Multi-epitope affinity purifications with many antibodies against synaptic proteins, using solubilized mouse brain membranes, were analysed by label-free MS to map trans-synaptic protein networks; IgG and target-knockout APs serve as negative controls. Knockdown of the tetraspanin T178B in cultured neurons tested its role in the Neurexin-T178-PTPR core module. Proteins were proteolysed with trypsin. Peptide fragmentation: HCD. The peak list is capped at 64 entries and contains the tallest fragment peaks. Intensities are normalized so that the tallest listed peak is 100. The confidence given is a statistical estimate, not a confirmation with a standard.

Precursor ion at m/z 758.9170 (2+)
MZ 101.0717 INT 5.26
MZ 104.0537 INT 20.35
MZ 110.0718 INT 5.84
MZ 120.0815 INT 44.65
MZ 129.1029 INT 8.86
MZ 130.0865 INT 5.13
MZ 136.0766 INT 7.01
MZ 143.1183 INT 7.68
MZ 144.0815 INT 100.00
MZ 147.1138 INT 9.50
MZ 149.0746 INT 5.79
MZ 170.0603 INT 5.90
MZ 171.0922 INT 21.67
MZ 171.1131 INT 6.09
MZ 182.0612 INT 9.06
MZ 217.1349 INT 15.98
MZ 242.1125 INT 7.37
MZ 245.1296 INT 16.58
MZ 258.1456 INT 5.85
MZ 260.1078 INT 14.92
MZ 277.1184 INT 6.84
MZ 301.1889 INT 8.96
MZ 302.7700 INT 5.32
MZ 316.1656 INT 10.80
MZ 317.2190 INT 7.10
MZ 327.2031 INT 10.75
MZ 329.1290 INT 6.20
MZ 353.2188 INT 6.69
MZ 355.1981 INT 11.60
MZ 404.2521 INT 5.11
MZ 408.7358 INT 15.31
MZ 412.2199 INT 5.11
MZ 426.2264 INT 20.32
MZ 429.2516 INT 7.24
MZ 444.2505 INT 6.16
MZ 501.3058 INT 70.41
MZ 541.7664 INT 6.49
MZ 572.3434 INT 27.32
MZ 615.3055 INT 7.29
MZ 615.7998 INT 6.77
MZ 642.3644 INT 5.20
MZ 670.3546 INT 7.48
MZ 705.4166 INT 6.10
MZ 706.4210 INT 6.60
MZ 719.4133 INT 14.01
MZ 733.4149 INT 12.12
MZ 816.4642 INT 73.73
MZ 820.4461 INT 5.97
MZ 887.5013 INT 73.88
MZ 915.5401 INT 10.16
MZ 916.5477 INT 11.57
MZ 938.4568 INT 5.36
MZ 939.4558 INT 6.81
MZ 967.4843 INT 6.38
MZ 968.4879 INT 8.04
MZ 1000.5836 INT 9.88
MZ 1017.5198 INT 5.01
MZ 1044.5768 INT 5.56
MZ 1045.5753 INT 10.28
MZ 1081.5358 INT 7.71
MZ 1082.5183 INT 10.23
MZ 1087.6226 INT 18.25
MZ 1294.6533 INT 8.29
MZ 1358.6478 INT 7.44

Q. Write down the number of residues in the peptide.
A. Residues: 14.

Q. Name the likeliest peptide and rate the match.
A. GLMQSLPTFIQGPK (confident, 99%)

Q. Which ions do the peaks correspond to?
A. imm Q = 101.0717, imm M = 104.0537, imm F = 120.0815, y1-H2O = 129.1029, y1-NH3 = 130.0865, a2 = 143.1183, y1 = 147.1138, b2 = 171.1131, y3 = 301.1889, y4-NH3 = 412.2199, y4 = 429.2516, y8++ = 444.2505, y8 = 887.5013, y9 = 1000.5836, y10 = 1087.6226